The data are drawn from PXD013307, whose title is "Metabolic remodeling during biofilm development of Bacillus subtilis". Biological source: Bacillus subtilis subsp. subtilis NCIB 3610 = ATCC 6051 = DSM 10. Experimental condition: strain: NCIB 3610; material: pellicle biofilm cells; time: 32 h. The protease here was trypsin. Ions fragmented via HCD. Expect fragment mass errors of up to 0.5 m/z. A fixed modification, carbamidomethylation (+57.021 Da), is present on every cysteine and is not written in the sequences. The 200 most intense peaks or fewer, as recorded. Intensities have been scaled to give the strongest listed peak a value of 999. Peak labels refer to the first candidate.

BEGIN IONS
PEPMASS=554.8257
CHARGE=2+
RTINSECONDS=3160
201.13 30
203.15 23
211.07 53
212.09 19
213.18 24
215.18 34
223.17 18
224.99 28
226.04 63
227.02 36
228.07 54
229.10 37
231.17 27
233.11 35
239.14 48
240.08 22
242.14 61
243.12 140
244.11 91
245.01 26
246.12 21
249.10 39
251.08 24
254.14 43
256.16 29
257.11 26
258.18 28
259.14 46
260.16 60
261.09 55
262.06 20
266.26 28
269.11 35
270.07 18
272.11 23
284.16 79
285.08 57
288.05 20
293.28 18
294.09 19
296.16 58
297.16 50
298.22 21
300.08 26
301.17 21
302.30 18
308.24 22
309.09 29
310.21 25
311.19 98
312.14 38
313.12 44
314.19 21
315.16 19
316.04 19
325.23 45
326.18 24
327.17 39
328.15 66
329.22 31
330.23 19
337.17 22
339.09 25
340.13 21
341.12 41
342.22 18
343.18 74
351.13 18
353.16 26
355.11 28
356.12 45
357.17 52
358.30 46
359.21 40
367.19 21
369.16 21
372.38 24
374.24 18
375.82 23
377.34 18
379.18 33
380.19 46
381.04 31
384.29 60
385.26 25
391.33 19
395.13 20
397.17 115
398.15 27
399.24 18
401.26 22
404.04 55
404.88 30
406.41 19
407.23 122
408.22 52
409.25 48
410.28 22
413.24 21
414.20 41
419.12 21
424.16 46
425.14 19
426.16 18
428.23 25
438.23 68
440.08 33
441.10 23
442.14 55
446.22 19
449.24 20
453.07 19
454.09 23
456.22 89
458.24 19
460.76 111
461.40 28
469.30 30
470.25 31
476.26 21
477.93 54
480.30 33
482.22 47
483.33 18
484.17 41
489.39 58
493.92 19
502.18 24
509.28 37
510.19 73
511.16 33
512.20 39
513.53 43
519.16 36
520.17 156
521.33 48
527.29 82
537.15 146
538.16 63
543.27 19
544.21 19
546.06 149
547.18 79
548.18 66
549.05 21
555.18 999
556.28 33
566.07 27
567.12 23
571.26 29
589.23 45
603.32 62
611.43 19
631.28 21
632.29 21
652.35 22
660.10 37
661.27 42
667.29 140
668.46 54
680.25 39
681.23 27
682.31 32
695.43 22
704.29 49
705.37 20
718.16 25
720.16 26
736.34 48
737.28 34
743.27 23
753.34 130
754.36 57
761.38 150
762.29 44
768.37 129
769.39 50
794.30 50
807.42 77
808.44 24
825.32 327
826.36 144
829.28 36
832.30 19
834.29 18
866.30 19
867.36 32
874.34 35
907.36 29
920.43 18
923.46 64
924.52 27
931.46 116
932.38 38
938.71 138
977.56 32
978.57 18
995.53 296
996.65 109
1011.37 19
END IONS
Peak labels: 260.16 [y2+ +IK], 407.23 [y3+ +M(+15.99)], 520.17 [y4+ +I], 667.29 [y5+ +F], 768.37 [y6+ +T], 825.32 [y7+ +G], 995.53 [y9+ +GL], 284.16 [b3+ +IGL], 341.12 [b4+ +G], 442.14 [b5+ +T], 589.23 [b6+ +F], 242.14 [y2-H2O+], 571.26 [b6-H2O+], 256.16 [a3+], 546.06 [precursor-H2O++], 521.33 [y4+ M+1], 668.46 [y5+ M+1], 769.39 [y6+ M+1], 826.36 [y7+ M+1], 996.65 [y9+ M+1]
Peptide candidates:
1. IGLGTFIM(+15.99)IK - high, 99%
Elemental formula: C52H89N11O13S | Monoisotopic mass: 1107.6362 Da | Precursor mass error: +0.6 ppm | Share of listed intensity explained: 21% | Bond coverage: 7 of 9 | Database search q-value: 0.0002 | Protein match: Signal transduction histidine-protein kinase/phosphatase DegS (degS, P13799) | Location: 371-380 | Species: Bacillus subtilis | Observed mass: 1107.637 Da | Stretches of unproven order: G2-L3, I9-K10